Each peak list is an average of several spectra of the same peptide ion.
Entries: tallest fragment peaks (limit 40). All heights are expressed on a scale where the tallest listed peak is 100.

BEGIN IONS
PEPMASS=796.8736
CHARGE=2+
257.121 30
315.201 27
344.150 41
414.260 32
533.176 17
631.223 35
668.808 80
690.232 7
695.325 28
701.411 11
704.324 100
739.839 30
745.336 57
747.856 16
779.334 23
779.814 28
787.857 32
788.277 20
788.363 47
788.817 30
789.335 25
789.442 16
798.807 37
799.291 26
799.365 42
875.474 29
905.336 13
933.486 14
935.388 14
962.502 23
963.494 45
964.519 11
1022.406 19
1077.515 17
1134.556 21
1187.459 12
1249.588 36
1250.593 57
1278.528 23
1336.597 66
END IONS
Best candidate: NAASN[Deamidated]GDSSSSSIVAPK - 0.99
Modified residues: deamidation on N5
Bonds covered: 11 of 16
Fragment assignments:
y(15)++ 704.32
y(14)++ 668.81
y(14)+ 1336.60
parent-NH3++ 788.36
b(4)+ 344.15
y(13)+ 1249.59
b(7)+ 631.22
y(4)+ 414.26
parent-H2O++ 787.86
b(3)+ 257.12
y(16)++ 739.84
y(9)+ 875.47
y(15)-H2O++ 695.33
y(3)+ 315.20
b(14)+ 1278.53
y(10)+ 962.50
y(12)+ 1134.56
b(9)-NH3+ 788.28
y(11)+ 1077.52
y(7)+ 701.41

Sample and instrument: Species of origin: Zea mays. Fragmentation was carried out by CID.